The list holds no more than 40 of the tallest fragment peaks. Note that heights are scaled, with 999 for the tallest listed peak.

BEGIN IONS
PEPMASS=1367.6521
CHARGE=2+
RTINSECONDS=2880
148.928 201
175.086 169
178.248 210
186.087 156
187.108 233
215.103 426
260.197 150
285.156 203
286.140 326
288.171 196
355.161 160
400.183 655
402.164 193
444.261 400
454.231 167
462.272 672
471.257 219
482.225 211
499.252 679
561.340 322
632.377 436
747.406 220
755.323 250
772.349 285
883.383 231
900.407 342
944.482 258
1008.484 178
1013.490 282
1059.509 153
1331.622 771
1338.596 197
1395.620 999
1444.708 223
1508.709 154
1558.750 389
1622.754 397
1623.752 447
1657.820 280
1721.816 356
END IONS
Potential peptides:
1) DVANVSGEQIVNIGSQDM[Oxidation]NDAVW[Oxidation]LK	90%
Precursor mass error: -0.7 ppm
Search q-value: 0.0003
Annotation: 186.09 = internal AN, 187.11 = a2, 215.10 = b2, 260.20 = y2, 285.16 = internal VAN, 286.14 = b3, 400.18 = b4, 402.16 = internal SGEQ, 444.26 = y3-H2O, 462.27 = y3, 471.26 = a5, 482.23 = b5-NH3, 499.25 = b5, 561.34 = y4, 632.38 = y5, 747.41 = y6, 755.32 = b8-NH3, 772.35 = b8, 883.38 = b9-NH3, 900.41 = b9, 944.48 = y8-CH4SO, 1008.48 = y8, 1013.49 = b10, 1059.51 = y9-CH4SO, 1331.62 = y12-CH4SO, 1338.60 = y11, 1395.62 = y12, 1444.71 = y13-CH4SO, 1508.71 = y13, 1558.75 = y14-CH4SO, 1622.75 = y14, 1623.75 = y14 M+1, 1657.82 = y15-CH4SO, 1721.82 = y15

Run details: The sample was taken from Prevotella intermedia ATCC 25611 = DSM 20706. Enzyme: trypsin. Mass spectrometer: Orbitrap Fusion Lumos.